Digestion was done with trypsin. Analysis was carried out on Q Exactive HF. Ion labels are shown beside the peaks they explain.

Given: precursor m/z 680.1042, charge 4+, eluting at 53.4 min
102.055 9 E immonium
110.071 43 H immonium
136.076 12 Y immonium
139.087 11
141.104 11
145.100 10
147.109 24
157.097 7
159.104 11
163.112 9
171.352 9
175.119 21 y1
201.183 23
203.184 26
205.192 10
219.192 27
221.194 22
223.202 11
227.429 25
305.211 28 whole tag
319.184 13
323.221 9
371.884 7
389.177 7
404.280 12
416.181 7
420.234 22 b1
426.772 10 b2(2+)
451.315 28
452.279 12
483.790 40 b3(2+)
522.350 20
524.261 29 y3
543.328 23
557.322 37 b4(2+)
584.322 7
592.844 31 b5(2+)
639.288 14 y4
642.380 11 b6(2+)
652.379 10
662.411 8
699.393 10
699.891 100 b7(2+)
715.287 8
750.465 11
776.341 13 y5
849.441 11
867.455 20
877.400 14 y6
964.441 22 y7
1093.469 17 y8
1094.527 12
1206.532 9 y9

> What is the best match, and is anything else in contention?
1) (itraq8)-DK(itraq8)NFAVDIIESTHDYWR (almost certain, 99%)

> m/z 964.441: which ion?
At m/z 964.441 the ion is y7, which denotes the last 7 residues (STHDYWR), charge 1+.

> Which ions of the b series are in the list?
b1, b2, b3, b4, b5, b6 and b7.

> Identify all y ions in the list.
y1, y3, y4, y5, y6, y7, y8 and y9.

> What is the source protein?
inorganic diphosphatase (PPA1, A0A452EUK4), residues 212 to 228 (other genes whose proteins hold it: 3).